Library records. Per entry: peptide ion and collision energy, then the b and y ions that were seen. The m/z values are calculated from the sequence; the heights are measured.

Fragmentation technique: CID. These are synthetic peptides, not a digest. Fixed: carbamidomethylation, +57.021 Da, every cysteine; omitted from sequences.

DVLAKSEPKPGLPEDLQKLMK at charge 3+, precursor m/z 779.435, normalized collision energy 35
215.10 2 b2
260.17 34 y4 2+
264.16 8 b5 2+
278.15 43 y2
324.20 18 y5 2+
328.19 151 b3
372.20 32 b7 2+
391.24 61 y3
399.22 144 b4
438.25 21 y7 2+
519.33 68 y4
527.32 55 b5
533.30 51 b10 2+
551.30 332 y9 2+
607.84 76 y10 2+
614.35 140 b6
618.35 44 b12 2+
636.36 82 y11 2+
647.39 107 y5
666.88 96 b13 2+
684.88 819 y12 2+
731.40 170 b14 2+
743.39 618 b7
748.93 297 y13 2+
760.47 490 y6
788.91 119 b15 2+
797.46 550 y14 2+
840.45 101 b8
845.46 106 b16 2+
861.98 104 y15 2+
875.50 141 y7
905.49 999 y16 2+
909.49 219 b17 2+
968.54 256 b9
969.54 648 y17 2+
973.53 247 b18 2+
1004.54 357 y8
1005.06 357 y18 2+
1061.60 235 y19 2+
1065.59 45 b10
1095.60 312 b20 2+
1101.60 682 y9
1122.62 35 b11
1214.68 33 y10
1235.70 108 b12
1271.70 50 y11
1332.75 12 b13
1368.76 150 y12
1461.79 3 b14
1496.85 2 y13
1576.82 5 b15
1593.90 10 y14
1809.98 2 y16

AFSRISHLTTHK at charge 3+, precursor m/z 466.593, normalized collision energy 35
147.11 82 y1
193.11 6 y3 2+
219.11 144 b2
284.17 9 y2
288.17 20 b5 2+
306.14 30 b3
331.68 49 b6 2+
368.71 127 y6 2+
385.22 69 y3
400.21 686 b7 2+
412.22 43 y7 2+
456.76 822 b8 2+
462.25 38 b4
486.27 359 y4
507.28 158 b9 2+
546.82 41 y9 2+
575.33 102 b5
590.33 999 y10 2+
599.35 470 y5
626.33 593 b11 2+
662.36 110 b6
663.87 143 y11 2+
736.41 20 y6
799.42 96 b7
823.44 4 y7
912.51 12 b8
1013.55 20 b9
1114.60 14 b10

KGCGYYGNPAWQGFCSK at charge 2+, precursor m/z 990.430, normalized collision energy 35
394.18 100 y3
403.18 37 b4
450.69 4 b8 2+
492.22 5 y8 2+
499.21 25 b9 2+
541.24 57 y4
566.24 97 b5
598.27 321 y5
626.28 21 y11 2+
627.77 34 b11 2+
707.81 5 y12 2+
720.31 52 b13 2+
726.32 212 y6
729.30 130 b6
786.32 121 b7
793.85 31 b14 2+
873.86 30 b15 2+
897.87 60 y15 2+
900.37 463 b8
912.40 318 y7
917.38 35 b16 2+
926.38 400 y16 2+
983.44 65 y8
1068.46 299 b10
1080.49 999 y9
1194.54 140 y10
1251.56 281 y11
1254.54 359 b11
1382.59 398 b12
1414.62 253 y12
1439.62 87 b13
1577.68 23 y13
1586.68 143 b14
1634.71 47 y14
1746.72 78 b15
1794.74 6 y15
1833.75 37 b16
1851.76 37 y16

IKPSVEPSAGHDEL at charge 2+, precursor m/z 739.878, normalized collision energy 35
242.19 67 b2
261.14 1 y2
339.24 2 b3
376.17 7 y3
376.22 7 b7 2+
413.19 58 y8 2+
426.27 3 b4
455.26 2 b9 2+
513.23 15 y4
525.34 27 b5
527.25 3 y10 2+
552.30 25 b11 2+
570.25 43 y5
609.81 57 b12 2+
619.29 903 y12 2+
641.29 29 y6
654.38 108 b6
674.33 250 b13 2+
683.34 129 y13 2+
728.32 10 y7
751.43 3 b7
825.37 356 y8
838.47 16 b8
909.50 32 b9
954.42 86 y9
966.53 13 b10
1053.48 38 y10
1103.58 23 b11
1140.52 23 y11
1218.61 13 b12
1237.57 999 y12
1347.65 1 b13
1365.66 1 y13

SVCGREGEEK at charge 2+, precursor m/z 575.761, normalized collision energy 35
187.11 42 b2
276.16 279 y2
296.13 3 y5 2+
345.16 16 b6 2+
347.14 50 b3
374.19 63 y6 2+
404.16 52 b4
405.20 16 y3
438.19 7 b8 2+
462.22 129 y4
482.71 915 y8 2+
532.25 83 y9 2+
560.26 168 b5
591.26 47 y5
689.30 237 b6
746.33 32 b7
747.36 40 y6
804.38 255 y7
875.37 999 b8
964.42 455 y8
1004.41 496 b9
1063.48 1 y9

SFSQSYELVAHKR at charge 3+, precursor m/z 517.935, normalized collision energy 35
152.11 1 y2 2+
175.12 14 y1
235.11 163 b2
256.16 5 y4 2+
303.21 7 y2
305.69 6 y5 2+
322.14 14 b3
362.23 13 y6 2+
426.76 7 y7 2+
440.27 26 y3
450.20 7 b4
508.29 115 y8 2+
511.31 13 y4
537.23 4 b5
551.80 65 y9 2+
610.38 7 y5
615.83 107 y10 2+
625.30 6 b11 2+
659.35 999 y11 2+
689.34 8 b12 2+
700.29 6 b6
723.46 5 y6
732.88 15 y12 2+
829.34 1 b7
852.51 1 y7
942.42 1 b8
1015.57 1 y8
1041.49 1 b9
1102.60 1 y9
1112.53 1 b10
1249.58 1 b11

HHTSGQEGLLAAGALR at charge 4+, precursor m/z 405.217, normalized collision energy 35
126.06 1 b3 3+
138.07 1 b2 2+
155.07 2 b4 3+
174.08 1 b5 3+
175.12 11 y1
180.12 3 y3 2+
208.63 33 y4 2+
216.77 1 b6 3+
232.11 1 b4 2+
244.15 133 y5 2+
259.78 1 b7 3+
260.62 1 b5 2+
275.13 3 b2
279.67 110 y6 2+
288.20 46 y2
316.48 15 b9 3+
324.65 8 b6 2+
336.21 90 y7 2+
354.18 157 b10 3+
359.24 71 y3
376.17 10 b3
377.86 681 b11 3+
389.17 6 b7 2+
392.76 11 y8 2+
416.26 524 y4
417.68 174 b8 2+
463.20 2 b4
474.22 417 b9 2+
481.92 11 b15 3+
485.79 2 y10 2+
487.30 230 y5
494.27 5 y15 3+
520.23 1 b5
530.76 520 b10 2+
549.82 4 y11 2+
558.34 122 y6
566.28 999 b11 2+
578.33 2 y12 2+
601.80 72 b12 2+
621.84 1 y13 2+
630.31 39 b13 2+
648.28 1 b6
665.83 10 b14 2+
671.42 10 y7
672.37 4 y14 2+
722.37 1 b15 2+
777.33 1 b7
784.50 1 y8
834.35 5 b8
841.53 1 y9
947.43 5 b9
1060.52 1 b10

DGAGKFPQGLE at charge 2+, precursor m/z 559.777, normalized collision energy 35
173.06 57 b2
215.11 5 b5 2+
244.09 151 b3
261.14 52 y2
301.11 90 b4
318.17 93 y3
337.17 3 b7 2+
401.20 12 b8 2+
409.72 4 y7 2+
429.21 483 b5
438.23 24 y8 2+
446.22 42 y4
473.75 245 y9 2+
486.25 999 b10 2+
502.26 70 y10 2+
543.28 557 y5
576.28 334 b6
673.33 51 b7
690.35 638 y6
801.39 282 b8
818.44 110 y7
858.41 187 b9
875.46 544 y8
946.50 22 y9
971.49 290 b10
1003.52 1 y10

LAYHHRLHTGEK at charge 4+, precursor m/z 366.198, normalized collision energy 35
147.11 26 y1
185.13 78 b2
191.10 1 y5 3+
208.11 3 b5 3+
217.62 18 y4 2+
228.79 1 y6 3+
243.13 2 b4 2+
260.14 2 b6 3+
276.16 3 y2
280.83 2 y7 3+
286.15 2 y5 2+
297.84 2 b7 3+
311.66 2 b5 2+
326.51 54 y8 3+
333.18 24 y3
342.69 4 y6 2+
343.52 23 b8 3+
348.19 29 b3
372.20 35 y9 3+
377.21 3 b9 3+
389.71 5 b6 2+
396.21 6 b10 3+
420.74 358 y7 2+
426.55 847 y10 3+
434.22 19 y4
439.23 146 b11 3+
446.25 9 b7 2+
450.23 999 y11 3+
485.25 20 b4
489.27 90 y8 2+
514.78 41 b8 2+
557.80 37 y9 2+
565.30 1 b9 2+
571.28 2 y5
593.82 5 b10 2+
622.31 2 b5
639.33 1 y10 2+
658.34 1 b11 2+
674.85 1 y11 2+
684.37 2 y6
778.41 1 b6
891.49 1 b7